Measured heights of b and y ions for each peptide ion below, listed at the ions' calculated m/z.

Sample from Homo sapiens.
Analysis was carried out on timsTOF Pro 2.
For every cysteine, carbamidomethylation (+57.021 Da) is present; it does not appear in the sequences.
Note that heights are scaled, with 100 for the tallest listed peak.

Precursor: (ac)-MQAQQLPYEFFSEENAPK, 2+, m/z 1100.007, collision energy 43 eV
244.166 <79> y2
302.117 <70> b2
429.246 <100> y4
501.213 <73> b4
629.271 <61> b5
742.355 <81> b6
774.363 <91> y7
921.431 <30> y8
1068.500 <48> y9
1197.542 <14> y10
1278.582 <51> b10
1425.651 <51> b11
1457.658 <92> y12
1570.742 <71> y13

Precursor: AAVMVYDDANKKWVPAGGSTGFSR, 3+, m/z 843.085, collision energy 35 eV
242.150 <71> b3
373.190 <47> b4
468.730 <50> y10++
472.259 <46> b5
653.827 <57> b12++
796.401 <100> b14++
796.421 <55> y15++
831.939 <26> y16++
889.453 <8> y17++
936.453 <18> y10
937.467 <11> b18++
1028.498 <18> y19++
1031.507 <46> b20++
1193.086 <40> y22++

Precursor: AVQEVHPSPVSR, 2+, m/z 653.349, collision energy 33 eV
262.151 <24> y2
428.214 <23> b4
527.282 <18> b5
545.304 <30> y5
642.357 <100> y6
664.341 <34> b6
761.394 <10> b7
779.416 <38> y7
848.426 <15> b8
878.484 <26> y8
1007.527 <23> y9
1044.547 <11> b10
1131.579 <23> b11
1135.585 <26> y10

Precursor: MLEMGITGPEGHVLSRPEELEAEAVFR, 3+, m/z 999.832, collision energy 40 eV
374.174 <24> b3
492.293 <78> y4
505.215 <64> b4
675.320 <100> b6
776.368 <63> b7
970.005 <75> y17++
1111.564 <64> y20++
1153.561 <58> b21++
1162.088 <51> y21++
1247.140 <76> y23++

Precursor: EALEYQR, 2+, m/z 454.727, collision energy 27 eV
201.087 <7> b2
303.178 <6> y2
314.171 <4> b3
443.214 <6> b4
466.241 <73> y3
595.283 <100> y4
606.277 <9> b5
708.367 <59> y5
779.405 <12> y6